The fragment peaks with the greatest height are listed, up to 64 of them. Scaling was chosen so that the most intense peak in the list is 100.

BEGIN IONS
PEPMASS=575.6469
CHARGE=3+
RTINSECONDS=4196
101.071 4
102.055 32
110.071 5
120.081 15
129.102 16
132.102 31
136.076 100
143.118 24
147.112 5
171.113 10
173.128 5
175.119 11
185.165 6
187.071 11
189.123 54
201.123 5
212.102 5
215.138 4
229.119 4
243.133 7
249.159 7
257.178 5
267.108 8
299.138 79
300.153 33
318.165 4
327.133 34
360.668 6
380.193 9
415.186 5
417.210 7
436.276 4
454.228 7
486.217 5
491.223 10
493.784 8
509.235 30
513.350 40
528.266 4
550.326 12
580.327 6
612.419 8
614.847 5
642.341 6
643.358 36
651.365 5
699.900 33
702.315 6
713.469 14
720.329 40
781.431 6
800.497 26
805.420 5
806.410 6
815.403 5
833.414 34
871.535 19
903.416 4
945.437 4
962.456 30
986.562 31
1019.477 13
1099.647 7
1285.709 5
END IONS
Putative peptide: YYIGEIDASTVPLKR (confident)
Mods: none
Molecular formula: C79H125N19O24
Theoretical neutral mass: 1723.9145 Da
Error: +2.5 ppm
Matched intensity: 60%
Bonds covered: 12 of 14
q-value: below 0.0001
Observed mass: 1723.919 Da
Order taken from the database: P12-K14
Peak annotations: 175.119 y1+, 513.350 y4+, 257.178 y4++, 612.419 y5+, 713.469 y6+, 800.497 y7+, 871.535 y8+, 986.562 y9+, 493.784 y9++, 1099.647 y10+, 550.326 y10++, 614.847 y11++, 1285.709 y12+, 643.358 y12++, 699.900 y13++, 781.431 y14++, 327.133 b2+, 299.138 a2+, 143.118 IG-CO internal, 171.113 IG internal, 173.128 TV-CO internal, 187.071 GE internal, 201.123 TV internal, 215.138 EI-CO internal, 229.119 ID internal, 243.133 EI internal, 300.153 IGE internal, 102.055 E immonium, 136.076 Y immonium

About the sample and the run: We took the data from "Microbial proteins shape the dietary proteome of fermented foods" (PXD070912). Recorded for this sample: material: tempeh; extract: SDS lysate, S-Trap tryptic peptides. Peptides were produced with trypsin as the protease. Which instrument and fragmentation? Orbitrap Exploris 480 and HCD.